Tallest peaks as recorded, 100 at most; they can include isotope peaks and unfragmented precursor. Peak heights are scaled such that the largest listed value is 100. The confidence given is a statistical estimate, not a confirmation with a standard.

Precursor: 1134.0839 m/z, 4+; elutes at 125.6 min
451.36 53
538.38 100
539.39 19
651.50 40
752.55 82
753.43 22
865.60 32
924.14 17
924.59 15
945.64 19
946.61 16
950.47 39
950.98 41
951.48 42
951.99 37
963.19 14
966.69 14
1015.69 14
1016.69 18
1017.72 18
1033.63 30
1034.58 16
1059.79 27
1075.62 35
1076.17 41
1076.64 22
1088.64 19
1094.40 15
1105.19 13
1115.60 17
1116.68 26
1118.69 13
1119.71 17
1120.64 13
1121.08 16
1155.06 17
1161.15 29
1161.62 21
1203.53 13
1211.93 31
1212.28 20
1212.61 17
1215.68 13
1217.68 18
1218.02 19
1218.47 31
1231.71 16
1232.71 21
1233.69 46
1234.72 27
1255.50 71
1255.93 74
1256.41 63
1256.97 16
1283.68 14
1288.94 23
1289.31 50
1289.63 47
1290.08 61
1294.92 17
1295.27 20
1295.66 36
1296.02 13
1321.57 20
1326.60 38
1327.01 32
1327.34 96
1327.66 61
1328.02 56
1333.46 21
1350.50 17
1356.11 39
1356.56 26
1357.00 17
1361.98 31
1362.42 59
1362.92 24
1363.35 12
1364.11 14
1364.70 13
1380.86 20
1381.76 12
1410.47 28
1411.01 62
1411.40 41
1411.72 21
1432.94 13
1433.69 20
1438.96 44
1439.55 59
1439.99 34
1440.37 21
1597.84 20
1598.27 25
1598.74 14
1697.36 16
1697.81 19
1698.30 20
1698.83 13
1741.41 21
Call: (+304.21)-VDNALQ(+0.98)SGNSQESVTEQDSK(+304.21)DSTYSLSSTLTLSK(+304.21) - very low; alternatively (+304.21)-VDN(+0.98)ALQSGNSQESVTEQDSK(+304.21)DSTYSLSSTLTLSK(+304.21) - very low; alternatively (+304.21)-VDNALQSGNSQESVTEQ(+0.98)DSK(+304.21)DSTYSLSSTLTLSK(+304.21) - very low; alternatively (+304.21)-VDNALQSGNSQ(+0.98)ESVTEQDSK(+304.21)DSTYSLSSTLTLSK(+304.21) - very low
Too few site-determining ions to place the modification firmly.
Neutral mass: 4532.306 Da
Identified fragments, assuming the first:
451.36: y1 +K(+304.21)
538.38: y2 +S
651.50: y3 +L
752.55: y4 +T
865.60: y5 +L
966.69: y6 +T
1033.63: b7
1697.81: b26^2+
539.39: y2 isotope
753.43: y4 isotope
1034.58: b7 isotope

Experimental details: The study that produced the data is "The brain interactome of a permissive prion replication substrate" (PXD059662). This one is from Mus musculus. Sample conditions: material: brain; treatment: in vivo formaldehyde crosslinking (transcardiac perfusion); extract: anti-PrP immunoprecipitation eluate (HuM-D18 Fab), tryptic peptides. Digest: trypsin. Fragment spectra were generated by CID and measured on Orbitrap Fusion. Low-resolution MS/MS; allow 0.5 m/z on fragment masses.